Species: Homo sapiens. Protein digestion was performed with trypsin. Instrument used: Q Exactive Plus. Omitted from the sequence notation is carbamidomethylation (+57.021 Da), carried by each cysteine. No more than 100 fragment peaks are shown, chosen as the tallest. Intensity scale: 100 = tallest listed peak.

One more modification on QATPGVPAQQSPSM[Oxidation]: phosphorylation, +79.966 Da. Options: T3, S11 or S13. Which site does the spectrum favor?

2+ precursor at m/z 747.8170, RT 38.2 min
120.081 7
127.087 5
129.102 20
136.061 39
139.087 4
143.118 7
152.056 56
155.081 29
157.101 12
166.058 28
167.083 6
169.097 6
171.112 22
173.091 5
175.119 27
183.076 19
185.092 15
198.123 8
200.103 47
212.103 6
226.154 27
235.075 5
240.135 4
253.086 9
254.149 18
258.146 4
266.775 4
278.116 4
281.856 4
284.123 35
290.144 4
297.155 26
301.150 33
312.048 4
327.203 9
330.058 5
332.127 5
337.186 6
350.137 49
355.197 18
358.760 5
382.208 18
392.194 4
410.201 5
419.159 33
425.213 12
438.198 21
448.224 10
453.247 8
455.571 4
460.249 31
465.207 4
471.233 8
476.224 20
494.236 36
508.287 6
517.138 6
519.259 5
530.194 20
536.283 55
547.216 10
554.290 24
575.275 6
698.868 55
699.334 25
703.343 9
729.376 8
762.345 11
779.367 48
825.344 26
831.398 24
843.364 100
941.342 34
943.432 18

Answer: S11 (QATPGVPAQQS[Phospho]PSM[Oxidation]). It is S11, and not S13, that fits y2 at 253.086 and y3 at 350.137. There is a fit between b3 at 301.150, b6 at 554.290 and y8 at 941.342 and S11, and none between b3 at 301.150, b6 at 554.290 and y8 at 941.342 and T3.

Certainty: 0.99
Peaks accounted for: y2 253.086, y3 350.137, y4 517.138, y8 941.342, b2 200.103, b3 301.150, b6 554.290, y2-H2O 235.075, y3-H2O 332.127, y4-H3PO4 419.159, y5-H3PO4 547.216, y8-H3PO4 843.364, b2-NH3 183.076, b3-NH3 284.123, b5-NH3 438.198, b6-H2O 536.283, internal PGV 254.149, internal PAQ 297.155, internal TPGV 355.197, internal PAQQ 425.213